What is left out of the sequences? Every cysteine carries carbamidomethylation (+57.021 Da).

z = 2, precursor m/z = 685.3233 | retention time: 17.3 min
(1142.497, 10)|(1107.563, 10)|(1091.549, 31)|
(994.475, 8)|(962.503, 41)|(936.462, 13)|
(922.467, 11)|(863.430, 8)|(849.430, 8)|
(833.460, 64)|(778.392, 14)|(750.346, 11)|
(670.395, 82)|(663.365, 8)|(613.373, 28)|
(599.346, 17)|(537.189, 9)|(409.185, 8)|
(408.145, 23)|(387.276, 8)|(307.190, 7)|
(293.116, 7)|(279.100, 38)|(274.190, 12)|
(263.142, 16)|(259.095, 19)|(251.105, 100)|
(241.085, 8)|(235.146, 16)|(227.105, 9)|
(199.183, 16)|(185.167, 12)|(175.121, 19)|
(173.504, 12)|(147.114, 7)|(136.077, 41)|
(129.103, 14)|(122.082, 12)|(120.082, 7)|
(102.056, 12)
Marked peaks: 175.121 y1, 274.190 y2, 387.276 y3, 613.373 y5, 307.190 y5++, 670.395 y6, 833.460 y7, 962.503 y8, 1091.549 y9, 279.100 b2, 408.145 b3, 537.189 b4, 251.105 a2, 227.105 int(PE), 241.085 int(EE-H2O), 259.095 int(EE), 293.116 int(YE), 102.056 immonium E, 136.077 immonium Y
Sequence: DYEEYGPEIVR
Confidence: confident
Also possible: none
Formula: C61H88N14O22
Calculated monoisotopic mass: 1368.6198 Da
Intensity explained: 70%
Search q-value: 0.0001
Neutral mass: 1368.632 Da
Stretches of unproven order: D1-Y2, P7-E8

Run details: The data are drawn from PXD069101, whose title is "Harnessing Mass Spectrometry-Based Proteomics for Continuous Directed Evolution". The specimen is from Saccharomyces cerevisiae. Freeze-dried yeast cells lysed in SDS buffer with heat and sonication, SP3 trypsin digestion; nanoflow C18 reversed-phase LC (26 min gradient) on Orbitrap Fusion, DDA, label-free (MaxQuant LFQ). Conditions of this sample: method: nano C18 LC, Orbitrap Fusion DDA, label-free. The protease used was trypsin. These are HCD spectra.